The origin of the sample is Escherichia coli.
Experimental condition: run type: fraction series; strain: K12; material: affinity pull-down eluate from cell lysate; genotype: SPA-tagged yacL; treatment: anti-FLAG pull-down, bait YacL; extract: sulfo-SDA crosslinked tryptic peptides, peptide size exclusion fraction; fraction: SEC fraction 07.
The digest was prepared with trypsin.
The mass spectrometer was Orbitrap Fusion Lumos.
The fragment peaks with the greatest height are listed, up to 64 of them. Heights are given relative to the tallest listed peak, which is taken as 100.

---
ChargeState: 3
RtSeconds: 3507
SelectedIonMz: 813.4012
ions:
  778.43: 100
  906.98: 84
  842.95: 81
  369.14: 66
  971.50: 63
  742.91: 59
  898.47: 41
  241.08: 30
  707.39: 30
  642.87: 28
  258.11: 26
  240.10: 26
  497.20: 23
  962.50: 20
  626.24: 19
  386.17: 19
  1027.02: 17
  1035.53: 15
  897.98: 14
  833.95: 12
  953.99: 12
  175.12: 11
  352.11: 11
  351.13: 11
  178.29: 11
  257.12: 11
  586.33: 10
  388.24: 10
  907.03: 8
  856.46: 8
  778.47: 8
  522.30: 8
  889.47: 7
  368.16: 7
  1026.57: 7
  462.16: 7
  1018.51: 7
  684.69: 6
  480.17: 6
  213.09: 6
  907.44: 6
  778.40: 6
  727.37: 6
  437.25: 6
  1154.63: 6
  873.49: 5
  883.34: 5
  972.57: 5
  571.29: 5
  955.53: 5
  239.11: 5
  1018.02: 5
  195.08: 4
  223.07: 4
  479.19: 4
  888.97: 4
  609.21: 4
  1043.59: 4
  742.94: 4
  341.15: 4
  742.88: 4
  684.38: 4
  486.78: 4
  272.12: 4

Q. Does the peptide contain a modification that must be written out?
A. Yes (cyclisation to pyroglutamate on the N-terminus).

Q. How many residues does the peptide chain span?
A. Residues: 22.

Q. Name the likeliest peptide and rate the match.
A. [Gln->pyro-Glu]-QEQQEQEAAELQAVTAIAEGRR
How sure: very strong, 99%

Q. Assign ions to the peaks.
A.
- y1+, 175.12
- a2+, 213.09
- b2-H2O+, 223.07
- int(EQ-H2O), 240.10
- b2+, 241.08
- int(QQ), 257.12
- int(EQ), 258.11
- int(EAA), 272.12
- a3+, 341.15
- b3-H2O+, 351.13
- b3-NH3+, 352.11
- int(EQQ-H2O), 368.16
- b3+, 369.14
- int(EQQ), 386.17
- y3+, 388.24
- y8++, 437.25
- b4-H2O+, 479.19
- b4-NH3+, 480.17
- y9++, 486.78
- b4+, 497.20
- y10++, 522.30
- y5-NH3+, 571.29
- y11++, 586.33
- b5-NH3+, 609.21
- b5+, 626.24
- y12++, 642.87
- y6-NH3+, 684.38
- y13++, 707.39
- y14++, 742.91
- y15++, 778.43
- y16-H2O++, 833.95
- y16++, 842.95
- y8-NH3+, 856.46
- y8+, 873.49
- b7+, 883.34
- y17-H2O++, 897.98
- y17-NH3++, 898.47
- y17++, 906.98
- y9-NH3+, 955.53
- y18-H2O++, 962.50
- y18++, 971.50
- y9+, 972.57
- y10-NH3+, 1026.57
- y19-NH3++, 1027.02
- y19++, 1035.53
- y10+, 1043.59
- y11-NH3+, 1154.63

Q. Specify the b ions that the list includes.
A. b2, b3, b4, b5 and b7.

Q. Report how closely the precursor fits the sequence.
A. By calculation the m/z is 813.4017, which means an error of -0.6 ppm.

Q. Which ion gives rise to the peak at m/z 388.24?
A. The ion at m/z 388.24 is y3+, corresponding to the last 3 residues (GRR), charge 1+.

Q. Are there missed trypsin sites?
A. Missed cleavages: 1; C-terminal to R21.